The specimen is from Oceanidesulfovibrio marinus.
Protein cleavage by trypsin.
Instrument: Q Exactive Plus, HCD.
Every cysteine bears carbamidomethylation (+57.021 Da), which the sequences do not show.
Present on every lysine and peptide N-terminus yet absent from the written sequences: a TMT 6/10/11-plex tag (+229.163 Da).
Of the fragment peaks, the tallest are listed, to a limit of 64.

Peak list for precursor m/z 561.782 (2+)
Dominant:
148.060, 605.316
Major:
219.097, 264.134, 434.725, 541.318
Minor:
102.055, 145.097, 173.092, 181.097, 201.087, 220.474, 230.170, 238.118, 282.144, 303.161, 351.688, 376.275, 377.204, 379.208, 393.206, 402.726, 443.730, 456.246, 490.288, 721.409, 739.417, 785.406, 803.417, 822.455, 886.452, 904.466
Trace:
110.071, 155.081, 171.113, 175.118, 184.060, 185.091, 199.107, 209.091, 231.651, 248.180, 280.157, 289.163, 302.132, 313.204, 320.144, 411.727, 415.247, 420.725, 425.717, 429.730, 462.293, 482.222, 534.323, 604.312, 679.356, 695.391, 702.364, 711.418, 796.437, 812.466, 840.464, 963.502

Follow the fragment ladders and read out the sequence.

The precursor at m/z 561.782 with charge 2+ has a neutral mass of 1121.549 Da.

y ions: C-terminus first, starting mass water plus a proton (19.018):
y1 148.060: +129.042 = E
y2 219.097: +71.037 = A
y3 320.144: +101.047 = T
Delta (MH+ - last y): 802.41 = unidentified residues

b-ion ladder, read starting at the N-terminus, from a single proton (1.007):
b1 377.204: +376.197 = M(+15.99) with the terminal +229.16
b2 490.288: +113.084 = L/I
b3 605.316: +115.028 = D
b4 702.364: +97.048 = P
b5 803.417: +101.053 = T
b6 904.466: +101.049 = T
Delta (MH+ - H2O - last b): 200.08 = a gap consistent with A + E

Record: peptide M(ox)IDPTTAE, matched; mass 1121.548 Da, calculated. The steps do not tell L from I, so the letters chosen there are not shown by the ladders.

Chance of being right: 99%
Identified fragments:
imm. E: 102.055
internal TA-CO: 145.097
y1: 148.060
internal TA-H2O: 155.081
internal PT-CO: 171.113
internal TA: 173.092
internal PT-H2O: 181.097
internal PT: 199.107
y2-H2O: 201.087
y2: 219.097
cleaved tag: 230.170
y3-H2O: 302.132
y3: 320.144
b1: 377.204
a2: 462.293
b2: 490.288
b3-CH4SO: 541.318
b3: 605.316
b4: 702.364
b5-CH4SO: 739.417
b5-H2O: 785.406
b5: 803.417
b6-CH4SO: 840.464
b6-H2O: 886.452
b6: 904.466